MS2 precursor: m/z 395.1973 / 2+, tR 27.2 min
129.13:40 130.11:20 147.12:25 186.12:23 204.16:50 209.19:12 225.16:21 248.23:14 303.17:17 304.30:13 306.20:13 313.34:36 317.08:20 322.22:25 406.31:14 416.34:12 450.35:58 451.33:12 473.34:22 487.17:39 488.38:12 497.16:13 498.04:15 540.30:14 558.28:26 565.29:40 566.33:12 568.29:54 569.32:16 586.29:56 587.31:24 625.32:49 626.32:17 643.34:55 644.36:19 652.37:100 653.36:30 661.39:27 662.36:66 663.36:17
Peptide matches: {"HSDFVGK": "very high"}
Modifications: none
Chemical formula: C35H52N10O11
Precursor mass error: -2.1 ppm
Backbone bonds with an ion: 6 of 6
From protein: Ribosomal protein uS12 methylthiotransferase RimO (rimO, Q6MGT1)
Taxon: Bdellovibrio bacteriovorus
Order not shown by the fragments: none
Marked peaks: 129.13 y1-H2O, 147.12 y1, 186.12 y2-H2O, 204.16 y2, 225.16 b2, 303.17 y3, 322.22 b3-H2O or b6++, 450.35 y4, 451.33 y4 isotope, 487.17 b4, 558.28 a5, 565.29 y5, 566.33 y5 isotope, 568.29 b5-H2O, 569.32 b5-H2O isotope, 586.29 b5, 587.31 b5 isotope, 625.32 b6-H2O, 626.32 b6-H2O isotope, 643.34 b6, 644.36 b6 isotope, 652.37 y6, 653.36 y6 isotope

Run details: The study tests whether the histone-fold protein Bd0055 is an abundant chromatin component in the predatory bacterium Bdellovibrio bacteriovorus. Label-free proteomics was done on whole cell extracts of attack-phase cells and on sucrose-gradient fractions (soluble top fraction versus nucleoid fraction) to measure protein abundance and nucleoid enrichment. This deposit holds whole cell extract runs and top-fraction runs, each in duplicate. The sample: organism: Bdellovibrio bacteriovorus; material: cells; extract: sucrose gradient top fraction (soluble cytosolic proteins); method: LTQ Orbitrap Velos, CID, 120 min stepped gradient. Protein cleavage by trypsin. MS/MS fragmentation: CID. Fragment tolerance: 0.5 m/z.